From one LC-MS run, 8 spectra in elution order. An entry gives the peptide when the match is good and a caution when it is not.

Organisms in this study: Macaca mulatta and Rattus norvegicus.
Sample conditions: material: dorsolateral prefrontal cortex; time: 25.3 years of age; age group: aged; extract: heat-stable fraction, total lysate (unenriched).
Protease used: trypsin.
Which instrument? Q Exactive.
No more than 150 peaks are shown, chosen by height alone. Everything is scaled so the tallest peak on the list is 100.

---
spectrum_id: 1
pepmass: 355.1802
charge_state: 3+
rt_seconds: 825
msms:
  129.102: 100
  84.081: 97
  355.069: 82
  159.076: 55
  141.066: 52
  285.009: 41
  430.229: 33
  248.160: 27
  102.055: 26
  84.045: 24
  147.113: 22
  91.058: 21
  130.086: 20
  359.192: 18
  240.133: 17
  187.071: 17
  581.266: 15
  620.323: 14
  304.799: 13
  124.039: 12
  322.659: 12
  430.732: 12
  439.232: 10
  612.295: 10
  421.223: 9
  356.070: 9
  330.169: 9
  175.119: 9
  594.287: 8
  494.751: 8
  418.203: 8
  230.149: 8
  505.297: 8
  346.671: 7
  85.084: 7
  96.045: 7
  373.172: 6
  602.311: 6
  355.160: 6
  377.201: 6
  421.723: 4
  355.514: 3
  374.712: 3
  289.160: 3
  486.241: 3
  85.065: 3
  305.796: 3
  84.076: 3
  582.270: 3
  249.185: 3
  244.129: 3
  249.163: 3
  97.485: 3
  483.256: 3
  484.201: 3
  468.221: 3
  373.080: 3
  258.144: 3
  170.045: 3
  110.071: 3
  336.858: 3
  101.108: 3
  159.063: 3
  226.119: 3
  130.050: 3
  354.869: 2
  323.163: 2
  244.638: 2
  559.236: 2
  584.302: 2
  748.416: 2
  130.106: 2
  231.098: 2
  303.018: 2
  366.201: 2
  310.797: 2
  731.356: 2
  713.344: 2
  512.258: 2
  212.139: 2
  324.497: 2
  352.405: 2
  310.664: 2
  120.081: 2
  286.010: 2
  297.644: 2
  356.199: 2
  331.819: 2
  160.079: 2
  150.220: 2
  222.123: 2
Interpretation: GEEKDKETK, 99%
Mods: none
Assignments: 147.113 (y1), 248.160 (y2), 377.201 (y3), 505.297 (y4), 620.323 (y5), 310.664 (y5 2+), 748.416 (y6), 374.712 (y6 2+), 439.232 (y7 2+), 187.071 (b2), 559.236 (b5), 129.102 (y1-H2O), 130.086 (y1-NH3), 230.149 (y2-H2O), 359.192 (y3-H2O), 244.638 (y4-NH3 2+), 602.311 (y5-H2O), 366.201 (y6-NH3 2+), 430.229 (y7-H2O 2+), 494.751 (y8-H2O 2+), 159.076 (a2), 355.160 (int EKD-H2O), 373.172 (int EKD), 84.045 (imm E-H2O), 84.081 (imm K-NH3), 101.108 (imm K), 102.055 (imm E), 85.084 (imm K-NH3 M+1), 130.106 (y1-H2O M+1), 160.079 (a2 M+1), 249.163 (y2 M+1), 430.732 (y7-H2O 2+ M+1)

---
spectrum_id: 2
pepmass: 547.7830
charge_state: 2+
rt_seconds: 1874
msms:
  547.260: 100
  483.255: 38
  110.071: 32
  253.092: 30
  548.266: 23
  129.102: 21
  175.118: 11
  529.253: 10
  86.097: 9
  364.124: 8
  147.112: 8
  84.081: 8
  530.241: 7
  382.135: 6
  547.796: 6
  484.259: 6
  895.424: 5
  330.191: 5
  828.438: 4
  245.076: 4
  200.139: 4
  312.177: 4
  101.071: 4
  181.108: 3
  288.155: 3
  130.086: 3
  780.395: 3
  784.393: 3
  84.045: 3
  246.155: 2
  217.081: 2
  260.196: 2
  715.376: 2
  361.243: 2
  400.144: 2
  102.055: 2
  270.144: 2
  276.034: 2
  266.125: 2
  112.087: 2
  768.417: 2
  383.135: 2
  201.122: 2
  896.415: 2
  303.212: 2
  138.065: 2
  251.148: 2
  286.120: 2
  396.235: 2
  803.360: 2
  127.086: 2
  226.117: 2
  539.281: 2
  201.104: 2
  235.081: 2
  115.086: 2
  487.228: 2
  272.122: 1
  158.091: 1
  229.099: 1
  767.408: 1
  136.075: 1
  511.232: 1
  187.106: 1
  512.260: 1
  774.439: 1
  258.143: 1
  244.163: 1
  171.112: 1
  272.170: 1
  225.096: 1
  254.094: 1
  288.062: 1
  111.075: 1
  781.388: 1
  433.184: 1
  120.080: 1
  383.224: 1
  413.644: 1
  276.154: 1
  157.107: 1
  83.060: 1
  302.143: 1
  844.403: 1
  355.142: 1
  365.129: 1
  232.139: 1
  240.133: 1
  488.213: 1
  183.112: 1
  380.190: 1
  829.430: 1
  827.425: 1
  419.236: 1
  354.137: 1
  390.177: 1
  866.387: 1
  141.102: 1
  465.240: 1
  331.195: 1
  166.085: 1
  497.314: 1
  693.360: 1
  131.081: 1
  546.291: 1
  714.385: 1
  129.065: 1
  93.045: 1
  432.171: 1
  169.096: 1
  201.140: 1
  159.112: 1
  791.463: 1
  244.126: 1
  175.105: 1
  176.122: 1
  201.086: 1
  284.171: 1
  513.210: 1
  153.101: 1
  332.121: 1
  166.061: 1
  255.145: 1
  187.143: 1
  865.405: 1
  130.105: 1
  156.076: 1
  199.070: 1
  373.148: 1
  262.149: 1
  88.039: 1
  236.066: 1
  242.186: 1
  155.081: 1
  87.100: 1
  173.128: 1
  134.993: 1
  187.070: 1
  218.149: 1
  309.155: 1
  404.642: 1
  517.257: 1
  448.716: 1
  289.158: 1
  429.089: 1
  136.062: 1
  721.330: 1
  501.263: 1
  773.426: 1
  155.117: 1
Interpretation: AKDSFNEKR, 90%
Mods: none
Assignments: 175.118 (y1), 303.212 (y2), 693.360 (y5), 780.395 (y6), 895.424 (y7), 512.260 (y8 2+), 200.139 (b2), 157.107 (y1-H2O), 158.091 (y1-NH3), 183.112 (b2-NH3), 266.125 (b5-H2O 2+), 84.045 (imm E-H2O), 84.081 (imm K-NH3), 88.039 (imm D), 102.055 (imm E), 112.087 (imm R-NH3), 120.080 (imm F), 176.122 (y1 M+1)

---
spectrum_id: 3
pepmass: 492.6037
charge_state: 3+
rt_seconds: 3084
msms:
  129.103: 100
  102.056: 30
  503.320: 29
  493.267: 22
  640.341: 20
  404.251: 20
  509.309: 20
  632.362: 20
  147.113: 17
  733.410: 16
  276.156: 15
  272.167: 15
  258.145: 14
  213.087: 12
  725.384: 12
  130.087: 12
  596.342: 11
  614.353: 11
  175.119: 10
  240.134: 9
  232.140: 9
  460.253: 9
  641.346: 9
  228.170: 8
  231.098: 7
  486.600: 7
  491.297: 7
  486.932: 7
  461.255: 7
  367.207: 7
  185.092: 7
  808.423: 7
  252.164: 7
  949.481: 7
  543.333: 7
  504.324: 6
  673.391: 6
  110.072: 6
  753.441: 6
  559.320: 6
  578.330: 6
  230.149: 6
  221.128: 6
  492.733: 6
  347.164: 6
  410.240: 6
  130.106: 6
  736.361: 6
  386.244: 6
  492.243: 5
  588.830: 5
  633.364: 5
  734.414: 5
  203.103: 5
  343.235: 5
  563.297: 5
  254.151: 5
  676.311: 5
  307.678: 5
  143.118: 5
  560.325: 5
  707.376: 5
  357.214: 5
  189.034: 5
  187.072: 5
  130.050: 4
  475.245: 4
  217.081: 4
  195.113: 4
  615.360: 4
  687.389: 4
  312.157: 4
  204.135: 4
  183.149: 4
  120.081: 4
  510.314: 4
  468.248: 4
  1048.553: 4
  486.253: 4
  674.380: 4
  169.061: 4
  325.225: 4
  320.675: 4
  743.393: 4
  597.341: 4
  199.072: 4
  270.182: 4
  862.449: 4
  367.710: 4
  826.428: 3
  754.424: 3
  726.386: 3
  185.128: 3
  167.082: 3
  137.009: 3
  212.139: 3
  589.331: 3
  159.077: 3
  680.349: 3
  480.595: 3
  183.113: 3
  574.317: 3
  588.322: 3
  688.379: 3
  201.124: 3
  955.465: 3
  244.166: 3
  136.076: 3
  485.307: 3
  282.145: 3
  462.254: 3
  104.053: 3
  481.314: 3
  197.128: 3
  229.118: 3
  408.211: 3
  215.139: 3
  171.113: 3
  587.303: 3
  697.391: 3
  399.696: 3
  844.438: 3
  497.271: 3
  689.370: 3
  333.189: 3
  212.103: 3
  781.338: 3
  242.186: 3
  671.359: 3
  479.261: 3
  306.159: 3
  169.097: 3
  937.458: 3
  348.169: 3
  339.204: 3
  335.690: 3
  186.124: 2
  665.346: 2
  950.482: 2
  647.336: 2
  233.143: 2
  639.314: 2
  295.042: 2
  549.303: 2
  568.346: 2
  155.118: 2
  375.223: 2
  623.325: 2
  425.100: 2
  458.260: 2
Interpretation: EGIKVSETEVKEK, 99%
Mods: none
Assignments: 147.113 (y1), 276.156 (y2), 404.251 (y3), 503.320 (y4), 252.164 (y4 2+), 632.362 (y5), 733.410 (y6), 367.207 (y6 2+), 862.449 (y7), 949.481 (y8), 475.245 (y8 2+), 1048.553 (y9), 588.830 (y10 2+), 187.072 (b2), 614.353 (b6), 307.678 (b6 2+), 743.393 (b7), 844.438 (b8), 665.346 (b12 2+), 129.103 (y1-H2O), 130.087 (y1-NH3), 258.145 (y2-H2O), 386.244 (y3-H2O), 485.307 (y4-H2O), 169.061 (b2-H2O), 282.145 (b3-H2O), 410.240 (b4-H2O), 509.309 (b5-H2O), 596.342 (b6-H2O), 725.384 (b7-H2O), 826.428 (b8-H2O), 955.465 (b9-H2O), 102.056 (a1), 159.077 (a2), 486.600 (parent-H2O 3+), 143.118 (int GI-CO), 171.113 (int GI), 199.072 (int SE-H2O), 201.124 (int EV-CO), 203.103 (int ET-CO), 213.087 (int ET-H2O), 217.081 (int SE), 228.170 (int KV), 229.118 (int EV), 231.098 (int ET), 242.186 (int IK), 339.204 (int EVK-H2O), 357.214 (int EVK), 458.260 (int TEVK), 486.253 (int EVKE), 130.106 (y1-H2O M+1), 367.710 (y6 2+ M+1), 486.932 (parent-H2O 3+ M+1), 504.324 (y4 M+1), 510.314 (b5-H2O M+1), 589.331 (y10 2+ M+1), 597.341 (b6-H2O M+1), 615.360 (b6 M+1), 633.364 (y5 M+1), 726.386 (b7-H2O M+1), 734.414 (y6 M+1), 950.482 (y8 M+1)

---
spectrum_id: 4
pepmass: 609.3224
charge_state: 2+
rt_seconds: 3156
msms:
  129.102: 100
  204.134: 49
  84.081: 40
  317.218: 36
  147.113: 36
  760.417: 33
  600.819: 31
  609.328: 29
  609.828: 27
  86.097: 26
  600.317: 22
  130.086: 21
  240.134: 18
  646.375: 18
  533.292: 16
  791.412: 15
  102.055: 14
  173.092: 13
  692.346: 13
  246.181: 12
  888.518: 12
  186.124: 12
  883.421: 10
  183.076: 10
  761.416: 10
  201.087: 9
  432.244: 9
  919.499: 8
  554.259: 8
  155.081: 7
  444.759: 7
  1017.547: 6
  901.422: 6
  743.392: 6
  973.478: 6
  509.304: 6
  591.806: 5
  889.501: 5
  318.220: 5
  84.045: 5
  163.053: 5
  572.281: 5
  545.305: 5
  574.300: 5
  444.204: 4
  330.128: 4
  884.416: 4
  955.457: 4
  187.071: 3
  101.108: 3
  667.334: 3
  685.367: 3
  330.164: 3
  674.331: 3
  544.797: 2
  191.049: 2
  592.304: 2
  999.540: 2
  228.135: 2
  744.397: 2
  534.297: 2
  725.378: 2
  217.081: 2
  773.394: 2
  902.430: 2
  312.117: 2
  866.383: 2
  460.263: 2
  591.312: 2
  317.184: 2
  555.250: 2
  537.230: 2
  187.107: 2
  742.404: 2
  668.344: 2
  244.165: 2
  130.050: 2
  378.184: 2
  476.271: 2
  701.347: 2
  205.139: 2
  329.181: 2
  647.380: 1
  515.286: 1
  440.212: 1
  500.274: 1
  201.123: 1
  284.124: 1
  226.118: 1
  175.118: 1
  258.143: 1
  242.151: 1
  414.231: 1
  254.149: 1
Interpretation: EAEKNLTDLGK, 99%
Mods: none
Assignments: 147.113 (y1), 204.134 (y2), 317.218 (y3), 432.244 (y4), 533.292 (y5), 646.375 (y6), 760.417 (y7), 888.518 (y8), 444.759 (y8 2+), 1017.547 (y9), 544.797 (y10 2+), 201.087 (b2), 330.128 (b3), 901.422 (b8), 129.102 (y1-H2O), 130.086 (y1-NH3), 186.124 (y2-H2O), 187.107 (y2-NH3), 414.231 (y4-H2O), 515.286 (y5-H2O), 258.143 (y5-H2O 2+), 742.404 (y7-H2O), 743.392 (y7-NH3), 999.540 (y9-H2O), 500.274 (y9-H2O 2+), 183.076 (b2-H2O), 312.117 (b3-H2O), 440.212 (b4-H2O), 554.259 (b5-H2O), 667.334 (b6-H2O), 883.421 (b8-H2O), 102.055 (a1), 173.092 (a2), 600.317 (parent-H2O 2+), 217.081 (int TD), 228.135 (int NL), 329.181 (int AEK), 330.164 (int LTD), 444.204 (int NLTD), 84.045 (imm E-H2O), 84.081 (imm K-NH3), 86.097 (imm L/I), 101.108 (imm K), 205.139 (y2 M+1), 318.220 (y3 M+1), 534.297 (y5 M+1), 600.819 (parent-H2O 2+ M+1), 647.380 (y6 M+1), 668.344 (b6-H2O M+1), 744.397 (y7-NH3 M+1), 761.416 (y7 M+1), 902.430 (b8 M+1)

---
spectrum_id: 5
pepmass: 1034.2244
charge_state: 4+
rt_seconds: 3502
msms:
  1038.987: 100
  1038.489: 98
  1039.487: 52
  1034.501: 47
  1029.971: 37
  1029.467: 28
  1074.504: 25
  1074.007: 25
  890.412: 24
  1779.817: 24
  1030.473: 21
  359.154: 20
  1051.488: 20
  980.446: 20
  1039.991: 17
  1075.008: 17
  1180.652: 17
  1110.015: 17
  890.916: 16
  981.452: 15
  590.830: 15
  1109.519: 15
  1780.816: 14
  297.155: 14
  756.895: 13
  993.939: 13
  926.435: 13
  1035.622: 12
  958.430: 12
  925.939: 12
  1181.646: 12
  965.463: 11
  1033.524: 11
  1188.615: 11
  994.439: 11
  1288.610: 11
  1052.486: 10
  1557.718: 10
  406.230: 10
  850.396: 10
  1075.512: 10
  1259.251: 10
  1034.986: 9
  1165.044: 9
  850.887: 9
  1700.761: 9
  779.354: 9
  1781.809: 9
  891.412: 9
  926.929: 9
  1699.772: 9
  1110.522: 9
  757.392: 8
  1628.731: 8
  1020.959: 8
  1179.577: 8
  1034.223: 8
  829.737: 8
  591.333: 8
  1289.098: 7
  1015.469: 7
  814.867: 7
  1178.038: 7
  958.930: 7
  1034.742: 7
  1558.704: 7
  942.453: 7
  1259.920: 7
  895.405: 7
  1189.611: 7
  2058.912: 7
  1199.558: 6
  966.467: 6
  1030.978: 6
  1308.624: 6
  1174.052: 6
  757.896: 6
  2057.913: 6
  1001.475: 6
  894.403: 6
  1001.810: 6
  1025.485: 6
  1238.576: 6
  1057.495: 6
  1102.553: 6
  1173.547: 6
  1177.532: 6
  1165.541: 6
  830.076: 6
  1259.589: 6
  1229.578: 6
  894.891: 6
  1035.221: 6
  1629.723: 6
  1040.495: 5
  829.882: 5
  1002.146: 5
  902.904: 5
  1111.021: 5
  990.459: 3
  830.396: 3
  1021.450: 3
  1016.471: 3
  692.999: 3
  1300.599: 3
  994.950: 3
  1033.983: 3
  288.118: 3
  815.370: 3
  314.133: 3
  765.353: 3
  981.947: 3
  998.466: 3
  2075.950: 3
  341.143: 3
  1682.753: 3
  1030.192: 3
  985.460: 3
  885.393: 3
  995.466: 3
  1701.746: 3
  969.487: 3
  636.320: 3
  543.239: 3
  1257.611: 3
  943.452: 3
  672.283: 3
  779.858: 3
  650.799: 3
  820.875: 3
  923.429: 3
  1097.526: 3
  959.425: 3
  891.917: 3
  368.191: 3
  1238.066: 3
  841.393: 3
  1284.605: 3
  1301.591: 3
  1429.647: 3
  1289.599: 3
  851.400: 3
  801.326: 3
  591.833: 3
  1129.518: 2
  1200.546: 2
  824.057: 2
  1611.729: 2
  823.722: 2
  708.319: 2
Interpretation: no reliable match

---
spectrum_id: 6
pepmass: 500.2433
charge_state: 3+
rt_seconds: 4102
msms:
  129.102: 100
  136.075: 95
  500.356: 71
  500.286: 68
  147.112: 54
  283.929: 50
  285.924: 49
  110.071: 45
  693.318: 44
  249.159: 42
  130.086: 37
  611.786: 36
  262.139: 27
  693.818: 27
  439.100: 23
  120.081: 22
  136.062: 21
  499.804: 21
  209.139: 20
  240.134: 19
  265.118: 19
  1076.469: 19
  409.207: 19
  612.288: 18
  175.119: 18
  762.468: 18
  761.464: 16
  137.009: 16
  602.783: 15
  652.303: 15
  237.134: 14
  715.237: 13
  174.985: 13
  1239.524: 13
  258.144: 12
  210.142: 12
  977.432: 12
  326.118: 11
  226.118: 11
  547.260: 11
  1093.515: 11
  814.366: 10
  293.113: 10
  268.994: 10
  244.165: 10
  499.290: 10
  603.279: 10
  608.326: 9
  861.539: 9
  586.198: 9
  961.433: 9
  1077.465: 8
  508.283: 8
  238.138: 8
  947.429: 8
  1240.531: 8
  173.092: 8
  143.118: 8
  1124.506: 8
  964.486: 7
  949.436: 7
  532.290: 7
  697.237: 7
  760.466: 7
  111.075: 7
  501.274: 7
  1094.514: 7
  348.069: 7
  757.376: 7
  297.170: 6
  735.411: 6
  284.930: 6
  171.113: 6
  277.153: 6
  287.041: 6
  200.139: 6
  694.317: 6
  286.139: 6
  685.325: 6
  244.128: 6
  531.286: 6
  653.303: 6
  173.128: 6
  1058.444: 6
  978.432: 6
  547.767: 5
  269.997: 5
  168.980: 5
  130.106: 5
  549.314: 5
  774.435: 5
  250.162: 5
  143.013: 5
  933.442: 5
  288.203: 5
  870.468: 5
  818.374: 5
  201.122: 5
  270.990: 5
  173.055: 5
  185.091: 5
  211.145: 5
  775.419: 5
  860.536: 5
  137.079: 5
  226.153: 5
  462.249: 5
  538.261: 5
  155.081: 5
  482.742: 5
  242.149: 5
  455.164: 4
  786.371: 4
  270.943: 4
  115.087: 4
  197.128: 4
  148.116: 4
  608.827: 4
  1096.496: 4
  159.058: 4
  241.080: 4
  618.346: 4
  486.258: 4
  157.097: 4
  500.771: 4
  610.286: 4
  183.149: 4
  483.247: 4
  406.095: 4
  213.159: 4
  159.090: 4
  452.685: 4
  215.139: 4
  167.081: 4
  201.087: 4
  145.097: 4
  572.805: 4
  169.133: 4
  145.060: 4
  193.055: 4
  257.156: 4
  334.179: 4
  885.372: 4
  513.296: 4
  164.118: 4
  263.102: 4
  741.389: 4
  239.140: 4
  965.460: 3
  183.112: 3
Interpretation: IYEENDRAVFDK, 99%
Mods: none
Assignments: 147.112 (y1), 262.139 (y2), 409.207 (y3), 735.411 (y6), 964.486 (y8), 482.742 (y8 2+), 1093.515 (y9), 547.260 (y9 2+), 611.786 (y10 2+), 693.318 (y11 2+), 277.153 (b2), 129.102 (y1-H2O), 130.086 (y1-NH3), 244.128 (y2-H2O), 538.261 (y9-H2O 2+), 602.783 (y10-H2O 2+), 610.286 (b10-H2O 2+), 249.159 (a2), 120.081 (imm F), 136.075 (imm Y), 130.106 (y1-H2O M+1), 137.079 (imm Y M+1), 148.116 (y1 M+1), 250.162 (a2 M+1), 483.247 (y8 2+ M+1), 547.767 (y9 2+ M+1), 612.288 (y10 2+ M+1), 693.818 (y11 2+ M+1), 694.317 (y11 2+ M+2), 1094.514 (y9 M+1)

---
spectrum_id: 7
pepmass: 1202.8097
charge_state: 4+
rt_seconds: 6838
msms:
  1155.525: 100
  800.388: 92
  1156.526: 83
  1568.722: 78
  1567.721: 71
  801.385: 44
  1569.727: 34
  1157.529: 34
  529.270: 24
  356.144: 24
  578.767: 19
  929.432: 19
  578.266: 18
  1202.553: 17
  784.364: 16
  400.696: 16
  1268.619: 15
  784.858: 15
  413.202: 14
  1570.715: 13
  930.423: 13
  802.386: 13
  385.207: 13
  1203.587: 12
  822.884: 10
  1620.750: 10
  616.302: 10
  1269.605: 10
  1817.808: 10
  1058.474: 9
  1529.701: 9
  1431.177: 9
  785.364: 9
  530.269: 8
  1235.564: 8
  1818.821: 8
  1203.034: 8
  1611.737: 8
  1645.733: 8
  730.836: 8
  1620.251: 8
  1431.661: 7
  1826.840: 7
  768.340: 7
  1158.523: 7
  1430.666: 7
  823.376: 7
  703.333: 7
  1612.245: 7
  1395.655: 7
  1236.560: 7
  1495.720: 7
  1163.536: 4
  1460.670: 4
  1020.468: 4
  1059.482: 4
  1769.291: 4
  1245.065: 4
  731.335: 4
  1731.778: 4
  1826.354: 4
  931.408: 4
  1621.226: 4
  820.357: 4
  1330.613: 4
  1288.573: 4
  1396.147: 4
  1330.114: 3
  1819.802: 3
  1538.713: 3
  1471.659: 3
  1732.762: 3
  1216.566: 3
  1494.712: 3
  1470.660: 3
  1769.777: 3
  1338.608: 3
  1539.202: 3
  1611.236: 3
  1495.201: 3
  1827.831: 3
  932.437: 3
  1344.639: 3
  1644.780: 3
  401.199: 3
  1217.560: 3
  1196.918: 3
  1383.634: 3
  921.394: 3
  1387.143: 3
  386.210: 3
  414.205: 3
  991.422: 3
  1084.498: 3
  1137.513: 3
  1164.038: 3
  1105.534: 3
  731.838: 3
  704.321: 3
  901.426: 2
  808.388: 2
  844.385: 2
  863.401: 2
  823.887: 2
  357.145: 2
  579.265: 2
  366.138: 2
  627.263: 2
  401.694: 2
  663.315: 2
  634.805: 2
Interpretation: none found

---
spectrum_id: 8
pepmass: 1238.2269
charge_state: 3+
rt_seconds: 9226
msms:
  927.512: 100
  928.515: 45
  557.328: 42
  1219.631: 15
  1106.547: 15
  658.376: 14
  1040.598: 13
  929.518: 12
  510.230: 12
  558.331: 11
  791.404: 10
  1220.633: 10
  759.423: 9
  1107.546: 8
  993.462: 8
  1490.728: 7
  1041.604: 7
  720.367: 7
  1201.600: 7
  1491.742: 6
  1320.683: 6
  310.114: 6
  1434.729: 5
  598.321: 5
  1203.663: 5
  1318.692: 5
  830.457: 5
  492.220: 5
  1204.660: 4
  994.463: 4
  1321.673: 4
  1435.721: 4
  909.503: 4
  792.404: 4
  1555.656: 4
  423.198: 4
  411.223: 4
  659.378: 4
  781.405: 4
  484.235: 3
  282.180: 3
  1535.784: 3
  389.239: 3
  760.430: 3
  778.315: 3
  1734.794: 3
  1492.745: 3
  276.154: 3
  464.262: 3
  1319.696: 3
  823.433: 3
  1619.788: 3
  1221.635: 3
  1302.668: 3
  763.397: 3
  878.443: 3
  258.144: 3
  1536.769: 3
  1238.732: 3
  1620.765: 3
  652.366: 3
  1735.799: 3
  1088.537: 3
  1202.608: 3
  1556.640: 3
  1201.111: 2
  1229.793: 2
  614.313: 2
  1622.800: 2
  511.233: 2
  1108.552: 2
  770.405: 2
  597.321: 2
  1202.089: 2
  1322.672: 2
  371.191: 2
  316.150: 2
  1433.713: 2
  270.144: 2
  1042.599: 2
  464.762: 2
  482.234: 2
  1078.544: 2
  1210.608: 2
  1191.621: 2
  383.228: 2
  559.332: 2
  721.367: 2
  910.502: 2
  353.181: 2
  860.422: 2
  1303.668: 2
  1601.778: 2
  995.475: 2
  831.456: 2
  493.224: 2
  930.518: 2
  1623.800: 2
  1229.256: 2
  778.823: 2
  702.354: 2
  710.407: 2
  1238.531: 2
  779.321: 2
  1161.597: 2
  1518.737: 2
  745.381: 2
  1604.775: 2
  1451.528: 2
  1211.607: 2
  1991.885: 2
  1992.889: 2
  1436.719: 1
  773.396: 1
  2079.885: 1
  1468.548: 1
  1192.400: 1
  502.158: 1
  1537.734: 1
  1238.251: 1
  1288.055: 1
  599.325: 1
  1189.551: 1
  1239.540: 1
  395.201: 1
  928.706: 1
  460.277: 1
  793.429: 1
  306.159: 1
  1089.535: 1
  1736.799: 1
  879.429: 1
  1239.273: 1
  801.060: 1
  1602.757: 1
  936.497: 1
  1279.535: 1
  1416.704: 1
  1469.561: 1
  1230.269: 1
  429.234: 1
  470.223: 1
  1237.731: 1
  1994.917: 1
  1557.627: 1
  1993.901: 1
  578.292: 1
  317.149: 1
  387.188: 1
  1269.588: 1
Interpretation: no reliable match